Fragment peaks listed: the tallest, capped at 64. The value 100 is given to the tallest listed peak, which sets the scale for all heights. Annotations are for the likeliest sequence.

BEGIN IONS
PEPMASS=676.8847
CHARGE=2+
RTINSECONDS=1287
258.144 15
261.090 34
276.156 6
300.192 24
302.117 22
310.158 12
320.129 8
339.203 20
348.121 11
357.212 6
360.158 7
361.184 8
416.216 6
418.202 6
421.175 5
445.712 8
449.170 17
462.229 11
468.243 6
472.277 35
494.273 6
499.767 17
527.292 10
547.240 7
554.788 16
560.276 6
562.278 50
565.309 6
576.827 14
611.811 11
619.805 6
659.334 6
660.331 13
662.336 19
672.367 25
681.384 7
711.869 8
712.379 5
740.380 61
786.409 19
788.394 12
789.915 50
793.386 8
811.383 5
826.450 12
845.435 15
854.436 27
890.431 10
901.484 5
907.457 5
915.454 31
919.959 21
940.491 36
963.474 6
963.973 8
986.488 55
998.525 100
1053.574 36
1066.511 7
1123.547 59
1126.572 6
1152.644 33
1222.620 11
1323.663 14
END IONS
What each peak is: 276.156 = y(2), 472.277 = y(4), 826.450 = y(5), 940.491 = y(6), 1053.574 = y(7), 527.292 = y(7) 2+, 1152.644 = y(8), 576.827 = y(8) 2+, 300.192 = b(3), 258.144 = y(2)-H2O, 357.212 = y(3)-H2O
Proposed peptide: TVVLNK(bio)PVEK
How sure: high, 90%
Mods: biotinylation on K6; Formula: C61H105N15O17S; Error: +1.1 ppm; Backbone bonds with an ion: 6 of 9; Source protein: Glycine--tRNA ligase alpha subunit (glyQ, A0AAE6KSF3); Residues: 311-320; Organism: Myxococcus xanthus; Measured neutral mass: 1351.755 Da

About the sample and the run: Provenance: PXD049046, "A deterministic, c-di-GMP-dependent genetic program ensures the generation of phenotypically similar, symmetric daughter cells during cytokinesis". The sample was taken from Myxococcus xanthus. The study asks how the diguanylate cyclase DmxA is recruited to the cell division site in Myxococcus xanthus and how its cytokinesis-timed c-di-GMP burst yields phenotypically similar daughter cells. Proximity labelling with miniTurbo-tagged baits (DmxA, FtsK) versus an sfGFP-miniTurbo control was used in cephalexin-treated cells to find divisome partners. Experimental condition: material: cells; treatment: biotin 100 µM and cephalexin 35 µg/ml; time: 4 h; medium: 1% CTT liquid medium; extract: streptavidin enrichment of biotinylated proteins, on-bead tryptic digest. The digestion used trypsin. Acquisition: HCD on Orbitrap Exploris 480.